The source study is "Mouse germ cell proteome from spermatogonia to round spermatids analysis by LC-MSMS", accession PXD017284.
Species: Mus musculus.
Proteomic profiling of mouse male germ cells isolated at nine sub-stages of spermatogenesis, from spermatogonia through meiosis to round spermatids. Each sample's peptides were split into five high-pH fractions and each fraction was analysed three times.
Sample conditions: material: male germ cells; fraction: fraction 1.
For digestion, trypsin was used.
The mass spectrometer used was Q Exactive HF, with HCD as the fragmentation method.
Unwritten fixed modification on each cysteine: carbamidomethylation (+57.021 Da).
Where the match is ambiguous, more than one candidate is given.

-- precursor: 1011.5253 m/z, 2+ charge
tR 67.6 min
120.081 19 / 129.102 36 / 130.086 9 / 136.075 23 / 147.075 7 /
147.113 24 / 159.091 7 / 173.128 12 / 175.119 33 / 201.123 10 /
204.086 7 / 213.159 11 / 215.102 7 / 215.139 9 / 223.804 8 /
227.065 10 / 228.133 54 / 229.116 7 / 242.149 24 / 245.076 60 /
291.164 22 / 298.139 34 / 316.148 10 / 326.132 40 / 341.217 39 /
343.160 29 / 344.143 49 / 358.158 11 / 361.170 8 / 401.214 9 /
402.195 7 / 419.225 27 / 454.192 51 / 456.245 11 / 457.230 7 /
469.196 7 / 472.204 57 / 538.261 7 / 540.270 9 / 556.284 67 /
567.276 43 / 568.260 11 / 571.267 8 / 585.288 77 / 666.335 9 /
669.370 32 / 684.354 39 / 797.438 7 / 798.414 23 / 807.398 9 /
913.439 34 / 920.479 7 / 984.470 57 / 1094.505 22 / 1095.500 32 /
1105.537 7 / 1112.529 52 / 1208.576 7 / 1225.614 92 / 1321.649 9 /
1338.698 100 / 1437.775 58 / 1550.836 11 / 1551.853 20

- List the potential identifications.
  {"EDVQLVLLQADELHQGSK": "almost certain"}

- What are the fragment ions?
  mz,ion
147.113,y1
291.164,y3
419.225,y4
556.284,y5
669.370,y6
798.414,y7
913.439,y8
984.470,y9
1112.529,y10
1225.614,y11
1338.698,y12
1437.775,y13
1550.836,y14
245.076,b2
344.143,b3
472.204,b4
585.288,b5
684.354,b6
797.438,b7
129.102,y1-H2O
130.086,y1-NH3
401.214,y4-H2O
402.195,y4-NH3
1094.505,y10-H2O
1095.500,y10-NH3
1208.576,y11-NH3
227.065,b2-H2O
326.132,b3-H2O
454.192,b4-H2O
567.276,b5-H2O
568.260,b5-NH3
666.335,b6-H2O
316.148,a3
213.159,internal LV
215.102,internal DV
228.133,internal VQ
242.149,internal QL
341.217,internal VQL
343.160,internal DVQ
358.158,internal DEL
456.245,internal DVQL

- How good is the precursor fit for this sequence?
  We calculate m/z 1011.5287, so the error is -3.4 ppm.

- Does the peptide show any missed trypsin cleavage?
  Missed sites: 0.

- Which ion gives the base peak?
  The identity of the m/z 1338.698 peak is y12: the last 12 residues (LLQADELHQGSK), charge 1+.